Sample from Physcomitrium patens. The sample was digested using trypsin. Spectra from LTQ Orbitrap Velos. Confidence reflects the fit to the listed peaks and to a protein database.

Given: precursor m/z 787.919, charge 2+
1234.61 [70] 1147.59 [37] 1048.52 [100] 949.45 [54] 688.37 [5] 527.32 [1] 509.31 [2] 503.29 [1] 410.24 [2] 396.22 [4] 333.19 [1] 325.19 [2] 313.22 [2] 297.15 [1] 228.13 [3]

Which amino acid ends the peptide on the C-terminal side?
That is arginine (R).

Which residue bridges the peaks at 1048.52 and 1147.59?
The interval measures 99.07 and matches valine (V), residue mass 99.07.

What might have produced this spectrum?
VGALSVVC[Carbamidomethyl]TNAAVASR [0.99]

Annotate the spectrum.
{"b3": 228.13, "y3": 333.19, "b5-18": 410.24, "y5": 503.29, "b6-18": 509.31, "b6": 527.32, "y7": 688.37, "y9": 949.45, "y10": 1048.52, "y11": 1147.59, "y12": 1234.61}

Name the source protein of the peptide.
Aspartate aminotransferase (LOC112274424, A0A2K1IRV4), residues 299 to 314.

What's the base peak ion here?
m/z 1048.52 is labelled y10, which refers to the last 10 residues (VCTNAAVASR), charge 1+.